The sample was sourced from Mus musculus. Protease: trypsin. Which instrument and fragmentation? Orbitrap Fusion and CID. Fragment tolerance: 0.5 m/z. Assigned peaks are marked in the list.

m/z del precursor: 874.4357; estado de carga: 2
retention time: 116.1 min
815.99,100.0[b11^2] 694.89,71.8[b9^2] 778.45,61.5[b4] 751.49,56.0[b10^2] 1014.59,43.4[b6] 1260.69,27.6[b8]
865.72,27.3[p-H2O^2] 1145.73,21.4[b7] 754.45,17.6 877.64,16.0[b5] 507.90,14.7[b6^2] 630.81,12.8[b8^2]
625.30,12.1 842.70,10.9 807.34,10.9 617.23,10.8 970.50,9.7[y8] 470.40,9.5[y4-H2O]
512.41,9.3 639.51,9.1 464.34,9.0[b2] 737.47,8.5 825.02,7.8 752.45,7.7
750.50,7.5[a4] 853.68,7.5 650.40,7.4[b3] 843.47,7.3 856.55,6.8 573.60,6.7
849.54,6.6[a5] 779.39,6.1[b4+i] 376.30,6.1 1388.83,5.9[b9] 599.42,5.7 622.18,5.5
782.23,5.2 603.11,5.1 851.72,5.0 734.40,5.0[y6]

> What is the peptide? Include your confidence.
{"[TMT6plex]-AYWQVHMDQLEV": 0.99}